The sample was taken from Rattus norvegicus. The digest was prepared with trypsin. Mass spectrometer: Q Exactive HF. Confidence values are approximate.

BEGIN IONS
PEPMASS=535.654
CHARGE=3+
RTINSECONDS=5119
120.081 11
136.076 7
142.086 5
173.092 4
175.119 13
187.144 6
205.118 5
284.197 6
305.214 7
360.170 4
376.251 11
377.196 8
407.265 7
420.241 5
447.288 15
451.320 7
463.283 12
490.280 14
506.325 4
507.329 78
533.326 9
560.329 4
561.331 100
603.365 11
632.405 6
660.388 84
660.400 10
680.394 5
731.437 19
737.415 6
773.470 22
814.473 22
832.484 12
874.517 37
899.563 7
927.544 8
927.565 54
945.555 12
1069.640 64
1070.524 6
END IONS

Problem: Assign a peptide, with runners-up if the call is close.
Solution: {"(tmtpro)-AANVATLGLLMAR": 0.99}

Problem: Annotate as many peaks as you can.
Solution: 173.092 = internal AT | 175.119 = y1 | 284.197 = internal LGL | 305.214 = cleaved tag | 360.170 = y3-NH3 | 376.251 = b1 | 377.196 = y3 | 447.288 = b2 | 490.280 = y4 | 561.331 = b3 | 603.365 = y5 | 632.405 = a4 | 660.388 = y6 | 660.400 = b4 | 731.437 = b5 | 773.470 = y7 | 814.473 = b6-H2O | 832.484 = b6 | 874.517 = y8 | 927.544 = y9-H2O | 927.565 = b7-H2O

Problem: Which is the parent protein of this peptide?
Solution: Neurochondrin (Ncdn, O35095), residues 566 to 578.

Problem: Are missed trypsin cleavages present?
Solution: None present.